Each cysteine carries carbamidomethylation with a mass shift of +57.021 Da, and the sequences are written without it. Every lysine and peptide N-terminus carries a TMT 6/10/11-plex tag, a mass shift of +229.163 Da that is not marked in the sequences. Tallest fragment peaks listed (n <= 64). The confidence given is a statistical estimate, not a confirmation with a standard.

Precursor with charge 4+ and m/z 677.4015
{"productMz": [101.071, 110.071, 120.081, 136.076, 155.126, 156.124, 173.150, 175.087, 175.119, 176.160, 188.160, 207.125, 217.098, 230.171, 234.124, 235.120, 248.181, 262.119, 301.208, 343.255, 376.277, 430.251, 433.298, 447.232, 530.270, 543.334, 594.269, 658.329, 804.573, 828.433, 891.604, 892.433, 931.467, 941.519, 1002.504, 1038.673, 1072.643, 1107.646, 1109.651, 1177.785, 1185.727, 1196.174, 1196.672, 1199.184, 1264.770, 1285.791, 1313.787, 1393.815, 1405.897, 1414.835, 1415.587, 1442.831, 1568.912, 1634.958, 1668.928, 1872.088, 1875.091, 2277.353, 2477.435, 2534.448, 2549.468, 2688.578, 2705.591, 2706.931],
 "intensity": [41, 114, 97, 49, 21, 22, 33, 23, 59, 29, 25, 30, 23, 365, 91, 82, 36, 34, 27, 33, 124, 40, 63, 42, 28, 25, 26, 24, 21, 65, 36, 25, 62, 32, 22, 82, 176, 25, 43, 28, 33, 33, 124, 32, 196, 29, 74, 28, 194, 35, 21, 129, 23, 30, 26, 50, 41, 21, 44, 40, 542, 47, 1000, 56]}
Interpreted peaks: 376.277 (y_1), 804.573 (y_3), 891.604 (y_4), 1038.673 (y_5), 1264.770 (y_7), 1393.815 (y_8), 1634.958 (y_10), 2277.353 (y_14), 301.208 (b_1), 430.251 (b_2), 543.334 (b_3), 1072.643 (b_6), 1185.727 (b_7), 1313.787 (b_8), 1442.831 (b_9), 1668.928 (b_11), 1285.791 (a_8), 1414.835 (a_9), 101.071 (immonium Q), 120.081 (immonium F), 230.171 (whole tag)
Peptide: AELGKDLQEPEFSAKK
Assignment confidence: confident, 99%
Modifications: only the fixed ones
Chemical formula: C111[13C]16H208N24[15N]4O35
Precursor mass error: -0.2 ppm
Bond coverage: 11 of 15
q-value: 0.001
Protein match: Histamine N-methyltransferase (HNMT, P50135)
Location: 260-275
Species: Homo sapiens
Measured neutral mass: 2705.577 Da
Order not shown by the fragments: G4-D6, P10-E11, A14-K15

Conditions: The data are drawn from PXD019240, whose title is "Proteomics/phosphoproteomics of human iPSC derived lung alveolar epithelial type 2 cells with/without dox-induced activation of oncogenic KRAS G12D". The analysed material came from Homo sapiens. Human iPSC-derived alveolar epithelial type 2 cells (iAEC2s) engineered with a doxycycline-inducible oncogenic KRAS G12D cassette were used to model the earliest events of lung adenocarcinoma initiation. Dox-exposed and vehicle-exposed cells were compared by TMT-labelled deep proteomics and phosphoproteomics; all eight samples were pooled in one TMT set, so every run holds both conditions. Experimental condition: strain: iPSC line with NKX2-1 GFP and SFTPC tdTomato reporters; material: iPSC-derived alveolar epithelial type 2 cells; genotype: doxycycline-inducible KRAS G12D in AAVS1; extract: whole proteome; tmt mix: doxycycline vs vehicle. Digestion was done with trypsin. Measurements were performed with Q Exactive HF-X as the instrument. Fragment peaks have been charge-reduced to 1+ wherever their charge could be determined.